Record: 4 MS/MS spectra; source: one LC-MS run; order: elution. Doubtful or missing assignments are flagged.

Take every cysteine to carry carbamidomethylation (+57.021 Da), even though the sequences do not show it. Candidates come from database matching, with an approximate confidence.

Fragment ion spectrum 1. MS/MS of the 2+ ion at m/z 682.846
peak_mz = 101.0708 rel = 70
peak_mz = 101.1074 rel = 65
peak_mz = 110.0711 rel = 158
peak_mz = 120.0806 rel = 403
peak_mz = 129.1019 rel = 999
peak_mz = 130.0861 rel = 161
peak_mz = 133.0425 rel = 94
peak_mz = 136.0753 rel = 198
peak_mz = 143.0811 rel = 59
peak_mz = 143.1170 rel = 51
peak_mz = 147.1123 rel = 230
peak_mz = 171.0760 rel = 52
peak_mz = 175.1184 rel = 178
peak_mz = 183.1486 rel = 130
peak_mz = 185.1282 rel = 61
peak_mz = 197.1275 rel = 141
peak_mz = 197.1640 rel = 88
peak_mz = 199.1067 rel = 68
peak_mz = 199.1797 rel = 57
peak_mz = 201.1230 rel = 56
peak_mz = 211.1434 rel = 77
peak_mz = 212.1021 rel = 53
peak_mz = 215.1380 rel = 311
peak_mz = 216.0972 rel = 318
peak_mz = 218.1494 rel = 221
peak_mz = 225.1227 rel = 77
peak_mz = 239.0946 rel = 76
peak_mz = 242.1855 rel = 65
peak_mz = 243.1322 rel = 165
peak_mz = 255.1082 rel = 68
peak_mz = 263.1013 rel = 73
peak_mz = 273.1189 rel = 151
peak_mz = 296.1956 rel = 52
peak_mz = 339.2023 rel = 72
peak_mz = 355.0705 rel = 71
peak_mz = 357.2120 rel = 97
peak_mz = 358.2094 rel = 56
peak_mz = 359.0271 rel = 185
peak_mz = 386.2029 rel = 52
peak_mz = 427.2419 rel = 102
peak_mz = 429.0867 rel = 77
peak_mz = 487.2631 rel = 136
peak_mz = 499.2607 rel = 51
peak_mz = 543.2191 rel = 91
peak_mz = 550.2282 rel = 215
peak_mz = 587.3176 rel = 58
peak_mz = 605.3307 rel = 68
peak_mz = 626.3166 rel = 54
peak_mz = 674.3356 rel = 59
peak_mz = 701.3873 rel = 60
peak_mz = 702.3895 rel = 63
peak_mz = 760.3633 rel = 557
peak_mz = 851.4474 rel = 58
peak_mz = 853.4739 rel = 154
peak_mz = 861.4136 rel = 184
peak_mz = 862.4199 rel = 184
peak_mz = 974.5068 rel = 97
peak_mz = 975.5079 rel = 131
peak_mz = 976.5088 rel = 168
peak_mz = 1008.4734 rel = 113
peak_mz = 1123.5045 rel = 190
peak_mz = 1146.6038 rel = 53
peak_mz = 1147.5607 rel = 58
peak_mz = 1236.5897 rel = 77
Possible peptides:
  KLDFTPIGCDAK: 99%
What each peak is: 101.1074 = a1; 120.0806 = Imm-F; 129.1019 = y1-18; 130.0861 = y1-17; 133.0425 = Imm-C(cam); 147.1123 = y1; 201.1230 = y2-17; 218.1494 = y2; 242.1855 = b2; 339.2023 = b3-18; 357.2120 = b3; 543.2191 = int(PIGCD); 550.2282 = y5; 587.3176 = b5-18; 605.3307 = b5; 674.3356 = precursor-17^2; 760.3633 = y7; 861.4136 = y8; 862.4199 = y8 M+1; 1008.4734 = y9; 1123.5045 = y10; 1236.5897 = y11

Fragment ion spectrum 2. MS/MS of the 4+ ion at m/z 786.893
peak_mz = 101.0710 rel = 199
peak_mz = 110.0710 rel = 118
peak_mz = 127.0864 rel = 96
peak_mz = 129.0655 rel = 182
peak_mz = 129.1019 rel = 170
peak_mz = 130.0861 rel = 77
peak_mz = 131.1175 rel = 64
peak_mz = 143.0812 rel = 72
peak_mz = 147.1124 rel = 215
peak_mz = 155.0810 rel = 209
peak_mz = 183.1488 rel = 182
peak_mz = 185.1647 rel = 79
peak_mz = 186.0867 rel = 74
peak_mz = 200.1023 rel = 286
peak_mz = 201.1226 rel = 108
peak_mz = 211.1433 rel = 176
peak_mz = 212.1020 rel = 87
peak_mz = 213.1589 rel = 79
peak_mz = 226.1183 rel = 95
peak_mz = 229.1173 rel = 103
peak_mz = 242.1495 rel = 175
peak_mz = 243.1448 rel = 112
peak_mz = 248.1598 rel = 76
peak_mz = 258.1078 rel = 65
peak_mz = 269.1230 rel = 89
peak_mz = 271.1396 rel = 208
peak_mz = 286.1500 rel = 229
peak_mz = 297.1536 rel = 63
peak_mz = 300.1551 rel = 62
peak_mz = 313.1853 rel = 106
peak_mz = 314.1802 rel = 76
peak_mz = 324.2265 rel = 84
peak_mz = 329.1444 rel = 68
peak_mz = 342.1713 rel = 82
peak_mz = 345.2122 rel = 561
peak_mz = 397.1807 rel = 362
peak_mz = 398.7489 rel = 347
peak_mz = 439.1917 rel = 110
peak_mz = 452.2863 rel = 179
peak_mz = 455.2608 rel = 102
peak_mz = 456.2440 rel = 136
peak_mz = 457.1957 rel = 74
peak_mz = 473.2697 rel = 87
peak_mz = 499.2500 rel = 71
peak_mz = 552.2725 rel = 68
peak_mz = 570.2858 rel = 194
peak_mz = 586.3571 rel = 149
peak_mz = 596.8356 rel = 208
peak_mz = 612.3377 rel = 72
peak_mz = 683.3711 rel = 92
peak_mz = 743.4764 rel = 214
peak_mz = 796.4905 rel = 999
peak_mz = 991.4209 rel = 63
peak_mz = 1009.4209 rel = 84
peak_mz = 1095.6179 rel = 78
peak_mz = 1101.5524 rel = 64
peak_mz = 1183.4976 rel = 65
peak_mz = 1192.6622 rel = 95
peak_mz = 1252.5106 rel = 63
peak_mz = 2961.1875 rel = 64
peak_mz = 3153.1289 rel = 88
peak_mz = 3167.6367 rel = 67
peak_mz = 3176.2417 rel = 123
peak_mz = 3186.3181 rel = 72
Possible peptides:
  GAAAADLLSSSPESQHGGTQSPGGGQPLLQPTK: 90%
What each peak is: 101.0710 = a2; 110.0710 = Imm-H; 127.0864 = int(PG-28); 129.0655 = b2; 129.1019 = y1-18; 130.0861 = y1-17; 143.0812 = int(AA); 147.1124 = y1; 155.0810 = int(PG); 183.1488 = int(PL-28); 186.0867 = int(GQ); 200.1023 = b3; 201.1226 = int(LS); 211.1433 = int(PL); 212.1020 = int(PGG); 226.1183 = int(QP); 229.1173 = int(DL); 242.1495 = int(LQ); 243.1448 = a4; 248.1598 = y2; 258.1078 = int(AAD); 269.1230 = int(PGGG); 271.1396 = b4; 300.1551 = int(ADL); 324.2265 = int(PLL); 329.1444 = int(AAAD); 345.2122 = y3; 397.1807 = int(PGGGQ); 398.7489 = y7^2; 439.1917 = b6-18; 452.2863 = int(QPLL); 455.2608 = y4-18; 456.2440 = y4-17; 473.2697 = y4; 552.2725 = b7-18; 570.2858 = b7; 586.3571 = y5; 596.8356 = y12^2; 683.3711 = b8; 796.4905 = y7; 1095.6179 = y11; 1192.6622 = y12

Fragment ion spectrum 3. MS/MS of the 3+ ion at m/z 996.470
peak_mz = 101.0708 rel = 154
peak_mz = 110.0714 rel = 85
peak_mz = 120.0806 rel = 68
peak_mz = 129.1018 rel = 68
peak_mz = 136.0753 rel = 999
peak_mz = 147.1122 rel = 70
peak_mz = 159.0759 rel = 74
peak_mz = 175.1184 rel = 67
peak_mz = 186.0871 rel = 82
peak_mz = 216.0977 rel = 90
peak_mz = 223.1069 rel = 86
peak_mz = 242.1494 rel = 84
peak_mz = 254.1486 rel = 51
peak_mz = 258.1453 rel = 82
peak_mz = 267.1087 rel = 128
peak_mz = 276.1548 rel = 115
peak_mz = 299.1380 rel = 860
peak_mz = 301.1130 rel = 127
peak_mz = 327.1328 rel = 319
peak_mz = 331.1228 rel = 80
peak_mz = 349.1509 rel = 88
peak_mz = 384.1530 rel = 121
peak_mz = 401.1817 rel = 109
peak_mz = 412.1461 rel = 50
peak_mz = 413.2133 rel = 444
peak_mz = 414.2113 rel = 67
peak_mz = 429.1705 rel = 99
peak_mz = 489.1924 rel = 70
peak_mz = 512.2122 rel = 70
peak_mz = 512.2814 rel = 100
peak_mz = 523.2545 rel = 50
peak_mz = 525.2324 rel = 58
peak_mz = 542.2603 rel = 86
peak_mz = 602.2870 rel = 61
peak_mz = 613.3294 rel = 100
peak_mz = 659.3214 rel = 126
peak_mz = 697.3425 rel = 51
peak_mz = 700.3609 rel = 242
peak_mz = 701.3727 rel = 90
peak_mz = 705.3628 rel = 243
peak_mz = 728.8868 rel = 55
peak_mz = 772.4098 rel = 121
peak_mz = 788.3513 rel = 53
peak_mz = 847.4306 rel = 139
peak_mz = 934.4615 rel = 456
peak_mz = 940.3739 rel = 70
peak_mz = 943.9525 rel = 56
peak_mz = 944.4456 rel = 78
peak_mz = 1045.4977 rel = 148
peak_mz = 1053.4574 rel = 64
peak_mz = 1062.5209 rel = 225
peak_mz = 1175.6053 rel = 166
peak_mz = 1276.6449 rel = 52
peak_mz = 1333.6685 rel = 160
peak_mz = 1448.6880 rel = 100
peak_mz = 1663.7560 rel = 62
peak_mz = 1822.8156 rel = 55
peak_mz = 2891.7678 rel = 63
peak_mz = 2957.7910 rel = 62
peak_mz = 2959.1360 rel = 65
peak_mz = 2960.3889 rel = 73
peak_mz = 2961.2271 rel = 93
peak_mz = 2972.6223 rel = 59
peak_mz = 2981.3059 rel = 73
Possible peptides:
  YYGQN(+0.98)GQQILSASQDGTLQSFSTVHEK: 80%
  YYGQNGQQ(+0.98)ILSASQDGTLQSFSTVHEK: 10%
  YYGQNGQ(+0.98)QILSASQDGTLQSFSTVHEK: 10%
The peaks do not settle the modification site.
What each peak is under the best match: 101.0708 = Imm-Q; 110.0714 = Imm-H; 120.0806 = Imm-F; 129.1018 = y1-18; 136.0753 = Imm-Y; 147.1122 = y1; 159.0759 = int(SA); 186.0871 = int(GQ); 216.0977 = int(SQ); 242.1494 = int(QI); 258.1453 = y2-18; 267.1087 = int(HE); 276.1548 = y2; 299.1380 = a2; 301.1130 = int(GQN(+0.98)); 327.1328 = b2; 331.1228 = int(SQD); 349.1509 = int(YGQ); 384.1530 = b3; 413.2133 = y3; 429.1705 = int(QN(+0.98)GQ); 512.2122 = b4; 512.2814 = y4; 523.2545 = y9-17^2; 613.3294 = y5; 700.3609 = y6; 847.4306 = y7; 934.4615 = y8; 940.3739 = b8; 1045.4977 = y9-17; 1053.4574 = b9; 1062.5209 = y9; 1175.6053 = y10; 1276.6449 = y11; 1333.6685 = y12; 1448.6880 = y13

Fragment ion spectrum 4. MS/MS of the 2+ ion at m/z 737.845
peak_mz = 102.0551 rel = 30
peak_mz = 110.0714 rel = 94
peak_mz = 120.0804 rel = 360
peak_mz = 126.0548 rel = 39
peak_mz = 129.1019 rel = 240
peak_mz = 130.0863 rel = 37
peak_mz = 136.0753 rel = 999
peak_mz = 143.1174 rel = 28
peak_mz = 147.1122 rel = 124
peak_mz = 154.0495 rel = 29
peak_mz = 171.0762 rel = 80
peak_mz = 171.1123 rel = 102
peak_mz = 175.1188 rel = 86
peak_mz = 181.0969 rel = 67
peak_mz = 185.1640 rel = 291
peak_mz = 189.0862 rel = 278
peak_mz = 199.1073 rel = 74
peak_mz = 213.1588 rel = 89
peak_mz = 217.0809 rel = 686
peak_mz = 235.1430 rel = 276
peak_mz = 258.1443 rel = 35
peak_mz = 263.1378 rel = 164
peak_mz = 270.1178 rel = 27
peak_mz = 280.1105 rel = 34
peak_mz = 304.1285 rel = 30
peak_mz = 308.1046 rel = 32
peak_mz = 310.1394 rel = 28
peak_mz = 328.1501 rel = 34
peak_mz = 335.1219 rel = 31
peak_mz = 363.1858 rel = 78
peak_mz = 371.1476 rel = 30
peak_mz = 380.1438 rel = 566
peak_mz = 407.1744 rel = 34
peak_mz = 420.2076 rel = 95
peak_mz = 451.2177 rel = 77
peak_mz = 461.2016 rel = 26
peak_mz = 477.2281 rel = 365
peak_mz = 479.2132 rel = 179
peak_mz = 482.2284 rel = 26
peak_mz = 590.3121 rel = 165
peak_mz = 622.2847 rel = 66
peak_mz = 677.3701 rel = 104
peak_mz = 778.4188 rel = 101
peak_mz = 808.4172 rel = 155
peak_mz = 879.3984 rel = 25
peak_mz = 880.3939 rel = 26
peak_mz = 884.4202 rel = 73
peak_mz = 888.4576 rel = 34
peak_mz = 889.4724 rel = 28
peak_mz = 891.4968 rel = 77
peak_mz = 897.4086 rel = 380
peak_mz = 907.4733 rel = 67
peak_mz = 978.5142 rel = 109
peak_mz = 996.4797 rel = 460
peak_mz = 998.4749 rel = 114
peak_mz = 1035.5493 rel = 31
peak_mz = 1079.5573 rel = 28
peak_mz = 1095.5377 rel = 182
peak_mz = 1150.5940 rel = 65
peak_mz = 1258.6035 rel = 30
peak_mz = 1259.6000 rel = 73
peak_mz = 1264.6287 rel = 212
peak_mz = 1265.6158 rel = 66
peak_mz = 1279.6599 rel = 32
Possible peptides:
  SEYVVCFLGGSEK: 99%
What each peak is: 102.0551 = Imm-E; 120.0804 = Imm-F; 129.1019 = y1-18; 130.0863 = y1-17; 136.0753 = Imm-Y; 143.1174 = int(LG-28); 147.1122 = y1; 171.1123 = int(LG); 189.0862 = a2; 217.0809 = b2; 235.1430 = int(YV-28); 258.1443 = y2-18; 263.1378 = int(YV); 280.1105 = int(CF-28); 308.1046 = int(CF); 363.1858 = y3; 380.1438 = b3; 407.1744 = int(VCF); 420.2076 = y4; 451.2177 = a4; 461.2016 = b4-18; 477.2281 = y5; 479.2132 = b4; 590.3121 = y6; 879.3984 = y8-18; 880.3939 = y8-18 M+1; 897.4086 = y8; 996.4797 = y9; 1095.5377 = y10; 1258.6035 = y11

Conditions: Sampled organism(s): Homo sapiens. For these spectra the fragmentation method was HCD.